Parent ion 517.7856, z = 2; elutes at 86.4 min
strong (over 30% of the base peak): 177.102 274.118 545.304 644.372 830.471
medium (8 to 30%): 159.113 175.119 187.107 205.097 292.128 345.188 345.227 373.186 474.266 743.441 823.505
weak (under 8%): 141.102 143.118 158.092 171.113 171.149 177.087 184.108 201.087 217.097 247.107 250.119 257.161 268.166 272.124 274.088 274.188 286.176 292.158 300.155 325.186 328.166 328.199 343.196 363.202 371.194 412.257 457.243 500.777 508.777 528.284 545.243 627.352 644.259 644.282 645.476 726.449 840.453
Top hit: GFSVVAEAVR, probability 99%
Elemental formula: C46H75N13O14 | Precursor mass error: +1.0 ppm | Matched intensity: 88% | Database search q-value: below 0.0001 | Precursor neutral mass: 1033.557 Da | Residues whose order the peaks leave open: G1-F2
Ions assigned:
m/z 143.118: int(VA-CO)
m/z 158.092: y1-NH3
m/z 159.113: int(SV-CO)
m/z 171.113: int(VA)
m/z 175.119: y1
m/z 177.102: a2
m/z 187.107: int(SV)
m/z 201.087: int(AE)
m/z 205.097: b2
m/z 257.161: y2-NH3
m/z 268.166: int(SVV-H2O)
m/z 272.124: int(AEA)
m/z 274.118: b3-H2O
m/z 274.188: y2
m/z 286.176: int(SVV)
m/z 292.128: b3
m/z 300.155: int(VAE)
m/z 328.199: y3-NH3
m/z 345.227: y3
m/z 371.194: int(VAEA)
m/z 373.186: b4-H2O
m/z 457.243: y4-NH3
m/z 474.266: y4
m/z 508.777: prec-H2O^2+
m/z 545.304: y5
m/z 627.352: y6-NH3
m/z 644.372: y6
m/z 743.441: y7
m/z 830.471: y8

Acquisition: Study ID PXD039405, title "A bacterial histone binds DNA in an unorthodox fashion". Conditions of this sample: organism: Bdellovibrio bacteriovorus; material: cells; extract: whole cell extract; method: Q Exactive, HCD, 120 min gradient. The proteins were cleaved with trypsin. MS2 fragmentation method: HCD.